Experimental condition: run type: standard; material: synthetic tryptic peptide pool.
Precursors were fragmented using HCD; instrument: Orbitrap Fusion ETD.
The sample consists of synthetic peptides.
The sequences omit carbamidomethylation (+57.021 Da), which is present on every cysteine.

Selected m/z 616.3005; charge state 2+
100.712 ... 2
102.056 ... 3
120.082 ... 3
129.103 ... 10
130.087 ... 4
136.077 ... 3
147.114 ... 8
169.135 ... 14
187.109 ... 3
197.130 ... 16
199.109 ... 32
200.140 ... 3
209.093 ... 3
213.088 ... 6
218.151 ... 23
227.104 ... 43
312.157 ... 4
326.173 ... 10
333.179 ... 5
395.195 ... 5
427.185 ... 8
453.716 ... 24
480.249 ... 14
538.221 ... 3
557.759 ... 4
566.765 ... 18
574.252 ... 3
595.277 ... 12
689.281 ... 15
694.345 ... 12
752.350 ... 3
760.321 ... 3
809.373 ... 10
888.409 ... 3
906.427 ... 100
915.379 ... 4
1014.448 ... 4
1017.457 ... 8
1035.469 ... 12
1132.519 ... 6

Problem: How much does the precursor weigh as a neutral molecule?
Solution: Taking the proton mass 1.00728 off the m/z and then multiplying by 2 gives 1230.586 Da.

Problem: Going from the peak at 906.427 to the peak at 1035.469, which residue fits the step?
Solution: The gap amounts to 129.042; the matching residue is glutamate (E) at residue mass 129.043.

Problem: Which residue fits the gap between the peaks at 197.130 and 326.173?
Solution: The step is 129.043; glutamate (E) has residue mass 129.043 and matches it.

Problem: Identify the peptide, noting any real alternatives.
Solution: VPEPDVDFDAK, 0.99

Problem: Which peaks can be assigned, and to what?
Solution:
- E immonium, 102.06
- F immonium, 120.08
- y1-H2O+, 129.10
- y1-NH3+, 130.09
- y1+, 147.11
- a2+, 169.14
- b2+, 197.13
- int PE-CO, 199.11
- y2-H2O+, 200.14
- int PE-H2O, 209.09
- int PD, 213.09
- y2+, 218.15
- int PE, 227.10
- int PDV, 312.16
- b3+, 326.17
- y3+, 333.18
- int PDVD, 427.19
- y8++, 453.72
- y4+, 480.25
- y10-H2O++, 557.76
- y10++, 566.77
- int PDVDF, 574.25
- y5+, 595.28
- int PDVDFD, 689.28
- y6+, 694.35
- b7+, 752.35
- y7+, 809.37
- y8-H2O+, 888.41
- y8+, 906.43
- b9+, 1014.45
- y9-H2O+, 1017.46
- y9+, 1035.47
- y10+, 1132.52

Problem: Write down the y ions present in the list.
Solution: y1, y2, y3, y4, y5, y6, y7, y8, y9 and y10.

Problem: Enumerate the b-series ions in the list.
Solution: b2, b3, b7 and b9.

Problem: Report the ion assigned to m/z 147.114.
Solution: m/z 147.114 corresponds to y1+, i.e. the last residue (K), charge 1+.